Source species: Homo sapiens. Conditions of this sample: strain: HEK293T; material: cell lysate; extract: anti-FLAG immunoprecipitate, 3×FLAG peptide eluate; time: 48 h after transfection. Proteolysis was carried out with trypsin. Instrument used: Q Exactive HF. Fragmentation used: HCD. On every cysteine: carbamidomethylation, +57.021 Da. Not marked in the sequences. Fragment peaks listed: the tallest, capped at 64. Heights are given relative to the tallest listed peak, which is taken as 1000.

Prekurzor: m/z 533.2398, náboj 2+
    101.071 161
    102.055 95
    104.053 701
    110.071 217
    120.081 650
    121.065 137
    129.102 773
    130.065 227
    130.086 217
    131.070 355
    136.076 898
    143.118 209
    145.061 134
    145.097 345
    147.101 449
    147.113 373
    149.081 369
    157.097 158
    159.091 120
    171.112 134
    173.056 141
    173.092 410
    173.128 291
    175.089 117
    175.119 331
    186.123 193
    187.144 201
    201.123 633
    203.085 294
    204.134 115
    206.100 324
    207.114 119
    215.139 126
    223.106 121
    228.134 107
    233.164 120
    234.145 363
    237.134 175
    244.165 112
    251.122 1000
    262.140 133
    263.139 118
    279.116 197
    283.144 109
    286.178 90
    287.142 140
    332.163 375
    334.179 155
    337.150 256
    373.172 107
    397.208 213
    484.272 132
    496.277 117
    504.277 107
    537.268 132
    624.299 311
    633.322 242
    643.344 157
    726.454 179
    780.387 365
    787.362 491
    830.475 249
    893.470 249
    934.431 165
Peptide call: MFYSFQDK (99%)
Modifications: none
Calculated monoisotopic mass: 1064.4637 Da
Mass error: +1.2 ppm
Precursor neutral mass: 1064.465 Da
What each peak is:
    101.071 161 imm. Q
    102.055 95 ?
    104.053 701 imm. M
    110.071 217 ?
    120.081 650 imm. F
    121.065 137 ?
    129.102 773 y1-H2O
    130.065 227 ?
    130.086 217 y1-NH3
    131.070 355 ?
    136.076 898 imm. Y
    143.118 209 ?
    145.061 134 ?
    145.097 345 ?
    147.101 449 ?
    147.113 373 y1
    149.081 369 ?
    157.097 158 ?
    159.091 120 ?
    171.112 134 ?
    173.056 141 ?
    173.092 410 ?
    173.128 291 ?
    175.089 117 ?
    175.119 331 ?
    186.123 193 ?
    187.144 201 ?
    201.123 633 ?
    203.085 294 ?
    204.134 115 ?
    206.100 324 ?
    207.114 119 ?
    215.139 126 ?
    223.106 121 ?
    228.134 107 ?
    233.164 120 ?
    234.145 363 ?
    237.134 175 ?
    244.165 112 ?
    251.122 1000 a2
    262.140 133 y2
    263.139 118 ?
    279.116 197 b2
    283.144 109 ?
    286.178 90 ?
    287.142 140 ?
    332.163 375 ?
    334.179 155 ?
    337.150 256 ?
    373.172 107 y3-NH3
    397.208 213 ?
    484.272 132 ?
    496.277 117 ?
    504.277 107 ?
    537.268 132 y4
    624.299 311 y5
    633.322 242 ?
    643.344 157 ?
    726.454 179 ?
    780.387 365 ?
    787.362 491 y6
    830.475 249 ?
    893.470 249 ?
    934.431 165 y7